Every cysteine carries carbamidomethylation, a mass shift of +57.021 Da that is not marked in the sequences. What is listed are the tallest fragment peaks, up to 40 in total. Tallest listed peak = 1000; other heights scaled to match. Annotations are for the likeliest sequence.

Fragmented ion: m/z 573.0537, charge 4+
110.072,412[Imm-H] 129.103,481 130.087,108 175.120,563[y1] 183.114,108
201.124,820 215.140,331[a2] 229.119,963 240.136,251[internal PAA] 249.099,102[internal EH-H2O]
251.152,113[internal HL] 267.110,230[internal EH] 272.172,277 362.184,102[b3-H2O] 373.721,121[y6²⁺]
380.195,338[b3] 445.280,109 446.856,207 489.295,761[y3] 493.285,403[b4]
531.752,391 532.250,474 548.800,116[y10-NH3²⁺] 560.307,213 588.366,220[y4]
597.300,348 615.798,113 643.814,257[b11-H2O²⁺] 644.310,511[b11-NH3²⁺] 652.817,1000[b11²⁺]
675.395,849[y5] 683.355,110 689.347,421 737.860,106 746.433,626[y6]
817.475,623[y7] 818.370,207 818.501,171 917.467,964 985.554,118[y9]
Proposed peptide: IEHLKEHSSDQPAAASVWKR
Certainty: 90%
Modified residues: none | Formula: C100H157N31O31 | Error: +8.5 ppm | Share of listed intensity explained: 55% | From protein: E3 ubiquitin-protein transferase MAEA (MAEA, Q7L5Y9) | Protein positions: 103-122 | Protein's organism: Homo sapiens | Measured neutral mass: 2288.186 Da | Order not shown by the fragments: I1-H3, K5-Q11, P12-A13, W18-K19

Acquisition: Taxonomy: Homo sapiens. The proteins had been digested by trypsin. The technique used to fragment the peptides was HCD.